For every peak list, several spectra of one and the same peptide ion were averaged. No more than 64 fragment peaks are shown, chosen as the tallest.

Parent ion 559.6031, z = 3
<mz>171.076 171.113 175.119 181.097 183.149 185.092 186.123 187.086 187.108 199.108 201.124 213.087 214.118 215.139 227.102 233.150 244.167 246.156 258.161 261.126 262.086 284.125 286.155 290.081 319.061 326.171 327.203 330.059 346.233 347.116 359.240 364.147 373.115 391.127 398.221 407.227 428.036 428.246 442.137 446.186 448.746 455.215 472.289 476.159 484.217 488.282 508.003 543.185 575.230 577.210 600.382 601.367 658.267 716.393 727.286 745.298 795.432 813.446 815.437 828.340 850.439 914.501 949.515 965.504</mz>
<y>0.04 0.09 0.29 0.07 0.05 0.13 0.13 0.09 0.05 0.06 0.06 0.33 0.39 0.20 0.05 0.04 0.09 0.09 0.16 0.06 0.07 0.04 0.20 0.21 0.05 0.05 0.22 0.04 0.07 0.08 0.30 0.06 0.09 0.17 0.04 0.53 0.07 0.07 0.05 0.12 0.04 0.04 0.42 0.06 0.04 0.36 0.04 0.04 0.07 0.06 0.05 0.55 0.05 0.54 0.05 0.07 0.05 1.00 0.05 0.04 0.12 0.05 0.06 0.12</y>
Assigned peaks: int(TP-CO) (171.113), y1 (175.119), int(TP-H2O) (181.097), int(PD-CO) (185.092), int(TP) (199.108), int(PD) (213.087), y2 (246.156), a2 (258.161), int(C(cam)E-CO) (262.086), b2 (286.155), int(C(cam)E) (290.081), int(PDL) (326.171), int(WC(cam)) (347.116), y3 (359.240), int(C(cam)ET-H2O) (373.115), int(C(cam)ET) (391.127), y7-H2O++ (398.221), y7++ (407.227), b3 (446.186), y8-H2O++ (448.746), int(PDLE) (455.215), int(WC(cam)E) (476.159), y4 (488.282), b4 (575.230), int(WC(cam)ET) (577.210), y5 (601.367), b5-H2O (658.267), y6 (716.393), b6-H2O (745.298), y7-H2O (795.432), y7 (813.446), y8 (914.501)
Shortlist:
#1 VWC(cam)ETSTPDLELAR	secure
Matched intensity: 67% | Bonds covered: 11 of 13 | Protein match: Isocitrate lyase (aceA, P0A9G6) | Protein positions: 286-299

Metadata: organism=Escherichia coli. Fragmentation used: HCD.